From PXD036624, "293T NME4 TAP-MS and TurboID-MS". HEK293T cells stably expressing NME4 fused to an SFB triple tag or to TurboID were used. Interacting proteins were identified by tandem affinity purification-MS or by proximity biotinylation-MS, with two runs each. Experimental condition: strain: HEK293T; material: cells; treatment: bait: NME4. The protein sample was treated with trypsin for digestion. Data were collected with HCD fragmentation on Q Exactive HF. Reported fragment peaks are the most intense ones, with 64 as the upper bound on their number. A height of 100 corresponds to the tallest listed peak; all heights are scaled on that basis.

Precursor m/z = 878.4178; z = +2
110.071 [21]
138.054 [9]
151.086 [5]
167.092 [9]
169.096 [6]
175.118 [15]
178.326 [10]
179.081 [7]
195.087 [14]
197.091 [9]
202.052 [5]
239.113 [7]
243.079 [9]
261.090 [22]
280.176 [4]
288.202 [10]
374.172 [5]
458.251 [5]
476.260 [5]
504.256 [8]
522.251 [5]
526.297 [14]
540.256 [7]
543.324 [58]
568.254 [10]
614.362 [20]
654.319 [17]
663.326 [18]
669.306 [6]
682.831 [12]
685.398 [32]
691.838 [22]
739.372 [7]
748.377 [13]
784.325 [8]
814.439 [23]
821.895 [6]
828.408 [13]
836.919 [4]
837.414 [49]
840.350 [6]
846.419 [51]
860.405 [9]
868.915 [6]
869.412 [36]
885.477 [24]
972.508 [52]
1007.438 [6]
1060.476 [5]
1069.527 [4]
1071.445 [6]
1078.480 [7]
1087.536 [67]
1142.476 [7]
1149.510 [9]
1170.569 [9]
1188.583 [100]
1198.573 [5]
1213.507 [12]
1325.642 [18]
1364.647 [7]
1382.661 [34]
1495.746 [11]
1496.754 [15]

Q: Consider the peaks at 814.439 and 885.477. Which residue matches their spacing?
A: A residue mass of 71.037, that of alanine (A), matches the observed gap of 71.038.

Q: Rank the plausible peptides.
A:
1. (+42.01)-AM(+15.99)IGHTDSAEAAPGTIR: fairly confident

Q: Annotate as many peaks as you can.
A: y12 at 1188.58, y11 at 1087.54, y5 at 543.32, y10 at 972.51, parent-CH4SO++ at 846.42, parent-H2O++ at 869.41, y14 at 1382.66, y7 at 685.40, y9 at 885.48, y8 at 814.44, b2 at 261.09, y14++ at 691.84, imm. H at 110.07, y6 at 614.36, y13 at 1325.64, y13++ at 663.33, y13-H2O++ at 654.32, y1 at 175.12, y15 13C at 1496.75, y5-NH3 at 526.30, int GH at 195.09, y15++ at 748.38, y14-H2O++ at 682.83, b12 at 1213.51, y15 at 1495.75, b5 at 568.25, y2 at 288.20, b12-CH4SO at 1149.51, b2-H2O at 243.08, int GH-CO at 167.09, b2-CH4SO at 197.09, y12-H2O at 1170.57, b5-CH4SO at 504.26, b7 at 784.33, y14-H2O at 1364.65, b11 at 1142.48, int HT at 239.11, b11-CH4SO at 1078.48, y15-H2O++ at 739.37, a5 at 540.26, b6 at 669.31, b10-CH4SO at 1007.44, int AP at 169.10, y16++ at 821.90, b10 at 1071.45, b3 at 374.17, y11-H2O at 1069.53

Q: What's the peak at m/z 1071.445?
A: m/z 1071.445 = b10; the first 10 residues (AMIGHTDSAE), charge 1+.

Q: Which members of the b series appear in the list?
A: b2, b3, b5, b6, b7, b10, b11 and b12.